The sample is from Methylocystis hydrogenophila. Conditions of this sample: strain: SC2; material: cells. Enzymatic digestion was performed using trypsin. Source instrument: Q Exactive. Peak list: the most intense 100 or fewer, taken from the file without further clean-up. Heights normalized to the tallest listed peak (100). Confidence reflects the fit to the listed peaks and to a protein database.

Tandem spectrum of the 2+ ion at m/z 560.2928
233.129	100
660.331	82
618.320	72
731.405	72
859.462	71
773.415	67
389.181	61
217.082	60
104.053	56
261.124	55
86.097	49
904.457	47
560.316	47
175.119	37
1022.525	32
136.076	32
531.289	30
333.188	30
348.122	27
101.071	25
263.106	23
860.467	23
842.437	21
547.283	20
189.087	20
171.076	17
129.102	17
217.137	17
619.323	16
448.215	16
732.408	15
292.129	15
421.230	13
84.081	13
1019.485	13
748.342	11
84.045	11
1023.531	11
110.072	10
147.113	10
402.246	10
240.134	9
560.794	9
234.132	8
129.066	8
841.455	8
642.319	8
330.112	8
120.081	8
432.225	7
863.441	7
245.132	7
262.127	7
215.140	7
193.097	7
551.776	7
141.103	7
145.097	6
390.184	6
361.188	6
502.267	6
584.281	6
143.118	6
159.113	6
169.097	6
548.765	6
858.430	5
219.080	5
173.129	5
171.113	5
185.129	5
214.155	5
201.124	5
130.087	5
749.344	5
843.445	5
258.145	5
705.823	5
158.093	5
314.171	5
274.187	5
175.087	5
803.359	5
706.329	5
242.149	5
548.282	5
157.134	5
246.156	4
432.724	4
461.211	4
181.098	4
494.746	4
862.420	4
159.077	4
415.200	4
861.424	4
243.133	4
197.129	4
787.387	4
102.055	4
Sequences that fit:
- PYQIAVDSAR | high
PTMs: none
Formula: C49H78N14O16
Precursor mass error: -0.9 ppm
Intensity explained: 53%
Bond coverage: 9 of 9
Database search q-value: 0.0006
Neutral mass: 1118.571 Da
Order not fixed by the main ion series: none
Peak assignments: 175.119 (y1), 246.156 (y2), 333.188 (y3), 448.215 (y4), 547.283 (y5), 618.320 (y6), 731.405 (y7), 859.462 (y8), 1022.525 (y9), 261.124 (b2), 389.181 (b3), 502.267 (b4), 158.093 (y1-NH3), 841.455 (y8-H2O), 842.437 (y8-NH3), 421.230 (y8-H2O++), 233.129 (a2), 361.188 (a3), 551.776 (precursor-NH3++), 143.118 (internal-AV-CO), 157.134 (internal-IA-CO), 159.077 (internal-SA), 171.113 (internal-AV), 185.129 (internal-IA), 214.155 (internal-QI-CO), 242.149 (internal-QI), 292.129 (internal-YQ), 84.045 (Q-NH3 immonium), 86.097 (L/I immonium), 101.071 (Q immonium), 136.076 (Y immonium), 234.132 (a2 isotope), 262.127 (b2 isotope), 390.184 (b3 isotope), 548.282 (y5 isotope), 619.323 (y6 isotope), 732.408 (y7 isotope), 843.445 (y8-NH3 isotope), 860.467 (y8 isotope), 1023.531 (y9 isotope)